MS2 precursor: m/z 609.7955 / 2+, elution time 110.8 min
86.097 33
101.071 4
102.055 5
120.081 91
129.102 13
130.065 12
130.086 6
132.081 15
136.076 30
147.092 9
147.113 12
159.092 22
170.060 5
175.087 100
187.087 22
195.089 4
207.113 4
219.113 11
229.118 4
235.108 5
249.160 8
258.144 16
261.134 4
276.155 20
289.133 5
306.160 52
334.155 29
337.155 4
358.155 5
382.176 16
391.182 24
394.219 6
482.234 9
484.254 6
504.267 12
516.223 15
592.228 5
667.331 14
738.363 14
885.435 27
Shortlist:
1) FWFAYIDEK (0.99)
Formula: C62H79N11O15
Calculated monoisotopic mass: 1217.5757 Da
Cleavages seen: 7 of 8
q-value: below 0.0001
Measured neutral mass: 1217.576 Da
Explained peaks:
imm(L/I)	86.097
imm(E)	102.055
imm(F)	120.081
y1-18	129.102
y1-17	130.086
imm(Y)	136.076
y1	147.113
imm(W)	159.092
int AY-28	207.113
int FA	219.113
int ID	229.118
int AY	235.108
y2-18	258.144
y2	276.155
a2	306.160
b2	334.155
int FAY	382.176
y3	391.182
y4	504.267
y5	667.331
y6	738.363
y7	885.435

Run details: The biological material was derived from Glycine max. The sample: material: leaf; setting: growth chamber, vermiculite; time: 28 days after planting. Protein cleavage by trypsin. Instrument used: Q Exactive HF.